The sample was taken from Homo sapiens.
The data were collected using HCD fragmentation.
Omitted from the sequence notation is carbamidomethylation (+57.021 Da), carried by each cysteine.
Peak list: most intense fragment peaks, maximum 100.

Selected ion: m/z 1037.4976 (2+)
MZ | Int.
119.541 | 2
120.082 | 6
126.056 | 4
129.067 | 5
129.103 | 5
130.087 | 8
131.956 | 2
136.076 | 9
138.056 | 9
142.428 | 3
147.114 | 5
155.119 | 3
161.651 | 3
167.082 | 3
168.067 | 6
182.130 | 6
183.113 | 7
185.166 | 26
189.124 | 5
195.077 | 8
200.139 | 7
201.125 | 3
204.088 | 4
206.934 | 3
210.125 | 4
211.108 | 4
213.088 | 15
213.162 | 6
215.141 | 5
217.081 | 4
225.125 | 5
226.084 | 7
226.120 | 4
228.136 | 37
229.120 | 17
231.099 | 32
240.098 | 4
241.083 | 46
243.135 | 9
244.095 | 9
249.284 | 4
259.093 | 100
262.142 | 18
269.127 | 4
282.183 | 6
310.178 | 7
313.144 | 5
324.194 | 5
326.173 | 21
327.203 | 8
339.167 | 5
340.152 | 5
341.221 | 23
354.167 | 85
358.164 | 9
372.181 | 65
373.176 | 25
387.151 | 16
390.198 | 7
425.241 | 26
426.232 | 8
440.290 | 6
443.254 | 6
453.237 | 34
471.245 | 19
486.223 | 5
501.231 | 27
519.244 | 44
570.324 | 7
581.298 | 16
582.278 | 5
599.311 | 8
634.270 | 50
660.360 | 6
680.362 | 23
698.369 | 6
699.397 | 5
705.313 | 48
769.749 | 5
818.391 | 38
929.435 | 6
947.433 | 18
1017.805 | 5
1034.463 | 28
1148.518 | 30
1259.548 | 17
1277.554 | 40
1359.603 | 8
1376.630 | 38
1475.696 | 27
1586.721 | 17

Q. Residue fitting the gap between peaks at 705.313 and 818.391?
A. Gap 113.078: leucine or isoleucine (L/I), residue mass 113.084.

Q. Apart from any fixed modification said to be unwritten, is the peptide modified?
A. No.

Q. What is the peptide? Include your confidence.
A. EELVQVVENSELADEQDK - very strong, 99%

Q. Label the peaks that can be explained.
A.
ion	m/z
b(2)	259.093
b(3)-18	354.167
b(3)	372.181
y(5)	634.270
y(6)	705.313
b(2)-18	241.083
y(4)	519.244
y(11)	1277.554
y(7)	818.391
y(12)	1376.630
internal VQ	228.136
b(4)-18	453.237
a(2)	231.099
y(10)	1148.518
y(9)	1034.463
y(4)-18	501.231
y(13)	1475.696
internal LV-28	185.166
y(3)-17	373.176
internal LVQ	341.221
b(6)-18	680.362
b(4)	471.245
y(8)	947.433
y(2)	262.142
y(14)-17	1586.721
internal VE	229.120
y(11)-18	1259.548
b(5)-18	581.298
internal EL	243.135
internal EN	244.095
internal VQV	327.203
y(12)-17	1359.603
y(1)-17	130.087
b(5)	599.311
internal EN-18	226.084
y(3)	390.198
internal VQ-28	200.139
a(4)	443.254
internal LVQV	440.290
y(8)-18	929.435
internal LV	213.162
b(6)	698.369
y(1)	147.114
y(1)-18	129.103
internal EL-18	225.125
b(5)-17	582.278
internal EL-28	215.141
internal VE-18	211.108
internal SE	217.081
internal VE-28	201.125

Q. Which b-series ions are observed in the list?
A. b2, b3, b4, b5 and b6.